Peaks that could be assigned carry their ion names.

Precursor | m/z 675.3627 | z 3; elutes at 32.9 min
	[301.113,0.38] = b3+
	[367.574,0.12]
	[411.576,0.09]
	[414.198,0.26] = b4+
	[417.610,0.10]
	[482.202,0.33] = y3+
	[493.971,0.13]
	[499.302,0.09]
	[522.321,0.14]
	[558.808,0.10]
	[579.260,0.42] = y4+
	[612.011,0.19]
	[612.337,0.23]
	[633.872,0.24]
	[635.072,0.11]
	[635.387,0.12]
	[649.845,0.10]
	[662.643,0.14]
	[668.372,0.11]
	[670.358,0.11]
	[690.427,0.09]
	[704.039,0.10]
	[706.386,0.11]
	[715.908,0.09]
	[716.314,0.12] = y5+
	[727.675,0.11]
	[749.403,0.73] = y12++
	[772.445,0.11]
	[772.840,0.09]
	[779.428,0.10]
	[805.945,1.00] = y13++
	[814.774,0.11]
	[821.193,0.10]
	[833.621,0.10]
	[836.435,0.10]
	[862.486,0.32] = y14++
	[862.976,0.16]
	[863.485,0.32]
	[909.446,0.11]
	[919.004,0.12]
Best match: GDQLLSLNRIVVHPHYY (0.90)
Mods: none
Theoretical neutral mass: 2023.0639 Da
Precursor error: +1.1 ppm
Share of listed intensity explained: 47%
Bond coverage: 6 of 16
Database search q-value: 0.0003

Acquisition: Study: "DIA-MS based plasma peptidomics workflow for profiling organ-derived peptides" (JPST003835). Organism(s): Mus musculus. Conditions of this sample: material: muscle; extract: endogenous peptide extract. Note that the peptides were measured with no protease digestion. Instrument: timsTOF HT.